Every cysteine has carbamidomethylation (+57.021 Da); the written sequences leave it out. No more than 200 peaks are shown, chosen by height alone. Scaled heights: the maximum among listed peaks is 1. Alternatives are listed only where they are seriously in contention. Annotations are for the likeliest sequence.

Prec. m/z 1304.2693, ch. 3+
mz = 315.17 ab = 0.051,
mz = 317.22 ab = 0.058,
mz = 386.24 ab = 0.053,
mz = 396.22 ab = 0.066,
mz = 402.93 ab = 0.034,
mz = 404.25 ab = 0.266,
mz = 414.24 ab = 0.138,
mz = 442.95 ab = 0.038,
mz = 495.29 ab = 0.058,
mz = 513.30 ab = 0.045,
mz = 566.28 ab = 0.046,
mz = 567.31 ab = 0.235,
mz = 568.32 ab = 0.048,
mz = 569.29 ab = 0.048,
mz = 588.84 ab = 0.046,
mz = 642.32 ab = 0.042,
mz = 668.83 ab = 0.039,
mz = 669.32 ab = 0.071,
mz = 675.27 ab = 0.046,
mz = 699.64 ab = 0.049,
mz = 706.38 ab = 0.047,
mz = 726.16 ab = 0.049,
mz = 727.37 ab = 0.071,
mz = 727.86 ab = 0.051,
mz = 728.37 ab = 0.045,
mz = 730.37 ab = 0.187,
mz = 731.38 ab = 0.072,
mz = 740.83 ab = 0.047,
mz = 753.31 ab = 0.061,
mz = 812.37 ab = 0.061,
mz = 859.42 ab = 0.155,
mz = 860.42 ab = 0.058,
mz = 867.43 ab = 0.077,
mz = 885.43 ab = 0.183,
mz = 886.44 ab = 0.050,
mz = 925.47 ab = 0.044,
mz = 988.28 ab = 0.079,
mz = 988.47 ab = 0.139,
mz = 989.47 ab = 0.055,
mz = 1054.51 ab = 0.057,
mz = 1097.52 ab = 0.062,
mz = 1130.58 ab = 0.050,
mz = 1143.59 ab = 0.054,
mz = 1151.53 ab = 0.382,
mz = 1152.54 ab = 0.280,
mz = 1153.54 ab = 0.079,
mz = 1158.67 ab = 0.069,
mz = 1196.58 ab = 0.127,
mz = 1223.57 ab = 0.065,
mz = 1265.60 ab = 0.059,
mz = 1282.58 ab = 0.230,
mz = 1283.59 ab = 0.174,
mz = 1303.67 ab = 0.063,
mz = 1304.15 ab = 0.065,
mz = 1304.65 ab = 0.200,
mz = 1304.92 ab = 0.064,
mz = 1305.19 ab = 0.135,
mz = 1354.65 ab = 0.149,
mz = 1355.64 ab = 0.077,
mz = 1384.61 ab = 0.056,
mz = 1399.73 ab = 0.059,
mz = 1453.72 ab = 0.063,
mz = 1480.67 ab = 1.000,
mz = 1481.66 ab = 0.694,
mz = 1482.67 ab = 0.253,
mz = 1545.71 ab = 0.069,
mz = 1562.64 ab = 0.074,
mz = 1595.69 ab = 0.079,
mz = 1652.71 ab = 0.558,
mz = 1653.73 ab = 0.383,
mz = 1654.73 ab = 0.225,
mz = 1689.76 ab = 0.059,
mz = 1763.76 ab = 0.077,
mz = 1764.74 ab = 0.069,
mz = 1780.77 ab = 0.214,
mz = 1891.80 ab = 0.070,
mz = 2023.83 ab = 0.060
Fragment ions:
- 315.17: int GSVA
- 317.22: y3
- 386.24: y4-H2O
- 396.22: b5-H2O
- 404.25: y4
- 414.24: b5
- 495.29: b6-H2O
- 513.30: b6
- 567.31: y5
- 569.29: int PDVSAV
- 730.37: y6
- 731.38: y6 iso1
- 740.83: y12^2
- 859.42: y7
- 860.42: y7 iso1
- 867.43: b9-H2O
- 885.43: b9
- 886.44: b9 iso1
- 988.47: y8
- 989.47: y8 iso1
- 1097.52: b11
- 1151.53: y9
- 1152.54: y9 iso1
- 1153.54: y9 iso2
- 1196.58: b12
- 1265.60: b13-H2O
- 1282.58: y10
- 1283.59: y10 iso1
- 1354.65: b14
- 1355.64: b14 iso1
- 1453.72: b15
- 1480.67: y12
- 1481.66: y12 iso1
- 1482.67: y12 iso2
- 1595.69: y13
- 1652.71: y14
- 1653.73: y14 iso1
- 1654.73: y14 iso2
- 1763.76: y15-NH3
- 1780.77: y15
- 1891.80: y16-NH3
- 2023.83: y17
ID: VGSVAVEDQPDVSAVLSAYN[Deamidated]QQGDPTMYEEYYSGLK, 55%; or VGSVAVEDQPDVSAVLSAYNQ[Deamidated]QGDPTMYEEYYSGLK, 25%; or VGSVAVEDQPDVSAVLSAYNQQGDPTMYEEYYSGLK selected as M+1, 15%

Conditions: In terms of species, the sample is from Homo sapiens. Experimental condition: strain: U2OS; treatment: hydroxyurea; time: 24 h; extract: His10-SUMO-2 conjugate purification (denaturing). Enzymatic digestion was performed using trypsin. Fragmentation was carried out by HCD.